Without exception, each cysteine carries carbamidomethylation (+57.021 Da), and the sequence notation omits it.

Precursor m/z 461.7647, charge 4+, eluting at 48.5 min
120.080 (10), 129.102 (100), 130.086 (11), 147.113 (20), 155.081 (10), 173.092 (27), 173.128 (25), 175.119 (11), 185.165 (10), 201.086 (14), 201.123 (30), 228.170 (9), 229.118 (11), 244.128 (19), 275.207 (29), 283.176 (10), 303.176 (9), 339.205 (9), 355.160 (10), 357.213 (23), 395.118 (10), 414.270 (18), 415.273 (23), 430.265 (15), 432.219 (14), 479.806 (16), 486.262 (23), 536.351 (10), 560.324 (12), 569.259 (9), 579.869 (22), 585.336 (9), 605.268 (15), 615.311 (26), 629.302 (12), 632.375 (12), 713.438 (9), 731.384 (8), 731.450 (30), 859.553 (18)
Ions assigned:
147.113 y1 +K
275.207 y2 +K
632.375 y5 +ELD
430.265 y7^2+ +KV
479.806 y8^2+ +V
536.351 y9^2+ +L
579.869 y10^2+ +S
244.128 b2 +KD
357.213 b3 +I
486.262 b4 +E
615.311 b5 +E
129.102 y1-H2O
130.086 y1-NH3
339.205 b3-H2O
Peptide call: KDIEEASLVKVELDKK - 0.98
Elemental formula: C81H142N20O28
Calculated mass: 1843.0302 Da
Intensity explained: 47%
Protein match: Neurofilament medium polypeptide (NEFM, P07197)
Position in protein: 208-223
Taxon: Homo sapiens

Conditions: The sample is from Homo sapiens. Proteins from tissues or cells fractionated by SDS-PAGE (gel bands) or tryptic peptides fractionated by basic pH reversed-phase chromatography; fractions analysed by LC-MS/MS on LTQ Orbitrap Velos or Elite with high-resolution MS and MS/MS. Recorded for this sample: clinical group: histologically normal; time: adult; material: frontal cortex; extract: basic reversed-phase peptide fractionation; method: basic reversed-phase fractionation, LTQ Orbitrap Elite; fraction: 24. The proteins underwent trypsin digestion. Fragmentation type: HCD.